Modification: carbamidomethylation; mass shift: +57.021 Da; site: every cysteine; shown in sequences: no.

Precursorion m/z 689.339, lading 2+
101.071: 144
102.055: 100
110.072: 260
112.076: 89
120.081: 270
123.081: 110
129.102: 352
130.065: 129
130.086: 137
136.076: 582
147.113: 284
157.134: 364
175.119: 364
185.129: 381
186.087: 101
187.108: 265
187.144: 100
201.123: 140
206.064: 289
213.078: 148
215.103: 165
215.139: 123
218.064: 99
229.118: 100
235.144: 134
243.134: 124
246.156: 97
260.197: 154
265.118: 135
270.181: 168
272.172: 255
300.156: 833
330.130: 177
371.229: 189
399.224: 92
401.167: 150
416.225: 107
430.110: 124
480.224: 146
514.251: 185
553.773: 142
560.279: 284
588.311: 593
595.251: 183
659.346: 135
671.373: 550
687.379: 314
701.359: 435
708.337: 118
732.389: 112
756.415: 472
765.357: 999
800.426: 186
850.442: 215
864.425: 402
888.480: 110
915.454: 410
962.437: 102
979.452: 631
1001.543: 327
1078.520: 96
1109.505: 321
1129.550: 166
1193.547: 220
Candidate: LADVDVGIDM[Oxidation]GTR
Confidence in the match: confident
Not ruled out: n/a
Mods: oxidation on M10 | Chemical formula: C56H96N16O22S | Calculated mass: 1376.6606 Da | Bonds covered: 9 of 12 | Protein match: ABC transporter F family member 4-like (LOC104220338, A0A1U7VNL0) | Position in protein: 515-527 | Residues the ladder does not order: L1-A2, M10-T12
Matched peaks:
175.12,y1
480.22,y4
595.25,y5
708.34,y6
765.36,y7
864.43,y8
979.45,y9
1078.52,y10
1193.55,y11
185.13,b2
300.16,b3
399.22,b4
514.25,b5
416.23,y4-CH4SO
701.36,y7-CH4SO
800.43,y8-CH4SO
915.45,y9-CH4SO
1129.55,y11-CH4SO
157.13,a2
371.23,a4
270.18,int. VGI
330.13,int. DVD
401.17,int. ADVD

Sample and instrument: Organism(s): Nicotiana benthamiana. Sample conditions: material: leaf; extract: streptavidin-enriched biotinylated proteins; treatment: biotin labelling; method: Q Exactive HF, top7; pooled peak list. Digested with trypsin. Fragments with a clear isotope pattern were recalculated as singly charged ions.